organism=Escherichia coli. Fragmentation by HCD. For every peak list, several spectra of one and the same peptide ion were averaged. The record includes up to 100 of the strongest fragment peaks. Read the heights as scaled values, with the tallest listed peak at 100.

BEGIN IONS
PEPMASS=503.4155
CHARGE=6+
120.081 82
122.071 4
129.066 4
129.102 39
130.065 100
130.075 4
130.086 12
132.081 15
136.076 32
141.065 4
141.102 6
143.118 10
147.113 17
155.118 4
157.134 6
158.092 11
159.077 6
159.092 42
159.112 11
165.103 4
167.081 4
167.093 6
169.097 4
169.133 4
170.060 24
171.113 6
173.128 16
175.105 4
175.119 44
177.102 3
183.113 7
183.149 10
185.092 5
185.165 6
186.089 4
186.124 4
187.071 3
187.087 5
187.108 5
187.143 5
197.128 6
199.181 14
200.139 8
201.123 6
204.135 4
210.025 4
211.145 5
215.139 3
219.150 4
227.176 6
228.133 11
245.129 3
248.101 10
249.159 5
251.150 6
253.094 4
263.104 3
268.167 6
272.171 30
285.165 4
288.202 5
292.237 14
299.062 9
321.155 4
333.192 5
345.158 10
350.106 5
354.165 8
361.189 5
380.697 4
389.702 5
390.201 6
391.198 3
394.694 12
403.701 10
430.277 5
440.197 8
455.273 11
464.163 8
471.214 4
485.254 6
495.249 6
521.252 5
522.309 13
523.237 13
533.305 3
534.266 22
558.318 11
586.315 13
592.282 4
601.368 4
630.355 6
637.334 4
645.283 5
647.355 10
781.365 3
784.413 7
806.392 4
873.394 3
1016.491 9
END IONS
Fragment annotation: 175.119 y1 +R, 522.309 y4 +ALY, 637.334 y5 +D, 1016.491 y9, 523.237 b4, 354.165 b6++ +PS, 806.392 b7 +V, 403.701 b7++, 158.092 y1-NH3, 321.155 y2-NH3, 345.158 b6-H2O++, 394.694 b7-H2O++, 495.249 a4, 136.076 imm. Y, 159.092 imm. W
Sequence: DRNHPSVIIWSLGNESGHGANHDALYR (strong)
Molecular formula: C130H195N43O41 | Monoisotopic mass: 3014.4496 Da | Explained intensity: 22% | Organism: Escherichia coli | Stretches of unproven order: D1-H4, P5-S6, I8-H18, G19-H22, A24-Y26